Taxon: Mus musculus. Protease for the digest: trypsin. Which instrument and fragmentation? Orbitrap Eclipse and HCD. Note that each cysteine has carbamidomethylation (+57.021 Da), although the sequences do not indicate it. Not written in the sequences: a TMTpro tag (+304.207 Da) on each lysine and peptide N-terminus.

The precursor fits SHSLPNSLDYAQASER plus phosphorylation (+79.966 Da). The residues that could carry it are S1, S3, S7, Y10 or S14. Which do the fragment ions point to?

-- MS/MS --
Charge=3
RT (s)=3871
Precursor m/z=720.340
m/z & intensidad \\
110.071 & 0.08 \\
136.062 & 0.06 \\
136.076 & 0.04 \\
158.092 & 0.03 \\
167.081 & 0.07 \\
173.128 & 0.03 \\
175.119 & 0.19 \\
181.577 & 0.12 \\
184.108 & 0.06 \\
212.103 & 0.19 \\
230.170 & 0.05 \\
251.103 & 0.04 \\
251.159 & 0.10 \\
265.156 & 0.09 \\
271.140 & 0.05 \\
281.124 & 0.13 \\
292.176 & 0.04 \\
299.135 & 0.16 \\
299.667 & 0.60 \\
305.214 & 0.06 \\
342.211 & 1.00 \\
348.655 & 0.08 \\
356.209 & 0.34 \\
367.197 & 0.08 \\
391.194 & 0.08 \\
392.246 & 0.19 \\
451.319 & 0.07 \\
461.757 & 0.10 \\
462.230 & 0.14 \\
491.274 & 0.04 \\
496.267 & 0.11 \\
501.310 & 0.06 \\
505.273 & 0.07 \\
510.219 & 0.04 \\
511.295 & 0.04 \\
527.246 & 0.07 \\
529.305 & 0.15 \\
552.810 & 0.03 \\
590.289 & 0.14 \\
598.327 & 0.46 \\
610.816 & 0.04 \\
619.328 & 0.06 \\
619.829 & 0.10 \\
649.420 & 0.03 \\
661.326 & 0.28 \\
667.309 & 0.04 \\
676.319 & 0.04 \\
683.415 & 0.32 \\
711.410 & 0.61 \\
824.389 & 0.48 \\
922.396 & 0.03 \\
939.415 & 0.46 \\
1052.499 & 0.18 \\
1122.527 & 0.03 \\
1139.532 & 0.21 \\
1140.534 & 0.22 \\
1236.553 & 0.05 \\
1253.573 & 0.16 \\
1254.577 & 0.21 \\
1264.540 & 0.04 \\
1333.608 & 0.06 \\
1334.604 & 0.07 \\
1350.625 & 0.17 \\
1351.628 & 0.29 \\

S3 is the site: SHS[Phospho]LPNSLDYAQASER. The evidence from b2 2+ at 265.156, b1 at 392.246 and b2 at 529.305 fits S3 and not S1. Checked against y10 at 1139.532, y11 at 1253.573 and y12 at 1350.625: S3 fits, no fit for S7. On the basis of y7 at 824.389, y8 at 939.415 and y10 at 1139.532, the site that fits is S3, not Y10.

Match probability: 99%
Fragment ions: 175.119 (y1 +R); 391.194 (y3 +SE); 462.230 (y4 +A); 590.289 (y5 +Q); 661.326 (y6 +A); 824.389 (y7 +Y); 939.415 (y8 +D); 1052.499 (y9 +L); 1139.532 (y10 +S); 1253.573 (y11 +N); 1350.625 (y12 +P); 392.246 (b1 +S); 529.305 (b2 +H); 265.156 (b2 2+); 348.655 (b3 2+ +S[Phospho]); 158.092 (y1-NH3); 922.396 (y8-NH3); 1236.553 (y11-NH3); 1333.608 (y12-NH3); 667.309 (y12-NH3 2+); 511.295 (b2-H2O); 598.327 (b3-H3PO4); 299.667 (b3-H3PO4 2+); 711.410 (b4-H3PO4); 356.209 (b4-H3PO4 2+); 461.757 (b6-H3PO4 2+); 505.273 (b7-H3PO4 2+); 619.328 (b9-H3PO4 2+); 501.310 (a2); 184.108 (PN-CO internal); 212.103 (PN internal); 271.140 (AQA internal); 281.124 (PNS-H2O internal); 299.135 (PNS internal); 527.246 (PNSLD internal); 110.071 (imm(H)); 136.076 (imm(Y)); 305.214 (cleaved tag); 1140.534 (y10 isotope); 1254.577 (y11 isotope); 1334.604 (y12-NH3 isotope)